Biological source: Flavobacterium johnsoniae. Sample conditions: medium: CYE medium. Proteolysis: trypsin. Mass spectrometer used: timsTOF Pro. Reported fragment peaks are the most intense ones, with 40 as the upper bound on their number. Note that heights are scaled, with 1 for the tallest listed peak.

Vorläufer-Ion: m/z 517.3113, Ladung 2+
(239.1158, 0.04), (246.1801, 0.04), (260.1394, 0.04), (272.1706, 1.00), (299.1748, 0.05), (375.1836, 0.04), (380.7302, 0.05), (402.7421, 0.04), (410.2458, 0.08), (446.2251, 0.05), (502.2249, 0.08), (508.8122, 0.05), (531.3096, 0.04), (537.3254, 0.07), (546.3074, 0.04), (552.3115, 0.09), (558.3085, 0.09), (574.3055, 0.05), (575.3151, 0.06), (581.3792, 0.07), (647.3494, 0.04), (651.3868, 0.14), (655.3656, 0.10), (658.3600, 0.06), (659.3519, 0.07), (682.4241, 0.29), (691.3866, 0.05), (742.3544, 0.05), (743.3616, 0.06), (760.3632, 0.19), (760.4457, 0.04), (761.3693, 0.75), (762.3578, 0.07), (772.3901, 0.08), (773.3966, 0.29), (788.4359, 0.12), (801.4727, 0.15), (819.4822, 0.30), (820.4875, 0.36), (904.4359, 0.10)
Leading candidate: TIHTVVHVK - high, 99%
Mods: none
Share of listed intensity explained: 25%
Peak assignments:
246.1801: y2
581.3792: y5
682.4241: y6
819.4822: y7
410.2458: y7^2
552.3115: b5
651.3868: b6
788.4359: b7
801.4727: y7-18
760.4457: a7